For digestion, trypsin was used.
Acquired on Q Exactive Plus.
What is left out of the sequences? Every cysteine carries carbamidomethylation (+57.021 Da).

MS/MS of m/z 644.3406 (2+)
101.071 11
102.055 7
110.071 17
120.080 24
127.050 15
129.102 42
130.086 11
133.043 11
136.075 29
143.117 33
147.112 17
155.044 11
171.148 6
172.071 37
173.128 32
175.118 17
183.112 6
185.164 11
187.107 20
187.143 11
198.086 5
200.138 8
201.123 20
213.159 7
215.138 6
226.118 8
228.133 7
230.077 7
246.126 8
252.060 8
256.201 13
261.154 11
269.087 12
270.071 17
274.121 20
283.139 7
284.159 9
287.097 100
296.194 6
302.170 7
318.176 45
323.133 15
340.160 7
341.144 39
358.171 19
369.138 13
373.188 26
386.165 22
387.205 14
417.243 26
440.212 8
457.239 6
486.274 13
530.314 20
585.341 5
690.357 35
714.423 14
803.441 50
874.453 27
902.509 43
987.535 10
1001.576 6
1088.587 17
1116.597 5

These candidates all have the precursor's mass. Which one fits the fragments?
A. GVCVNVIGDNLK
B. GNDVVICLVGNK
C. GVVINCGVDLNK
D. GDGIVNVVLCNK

Best fit: B
Ion types: b and y; matched: 2 for A, 12 for B, 2 for C and 3 for D.

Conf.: confident, 99%
Annotated peaks: 129.102 [y1-H2O], 130.086 [y1-NH3], 133.043 [immonium C(cam)], 147.112 [y1], 155.044 [b2-NH3], 172.071 [b2], 185.164 [internal-VI-CO], 213.159 [internal-VI], 230.077 [internal-ND], 246.126 [internal-IC-CO], 261.154 [y2], 269.087 [b3-H2O], 270.071 [b3-NH3], 274.121 [internal-IC], 287.097 [b3], 318.176 [y3], 358.171 [a4], 369.138 [b4-NH3], 373.188 [internal-VIC], 386.165 [b4], 387.205 [internal-ICL], 417.243 [y4], 486.274 [internal-VICL], 690.357 [y6], 803.441 [y7], 902.509 [y8], 1001.576 [y9], 1116.597 [y10]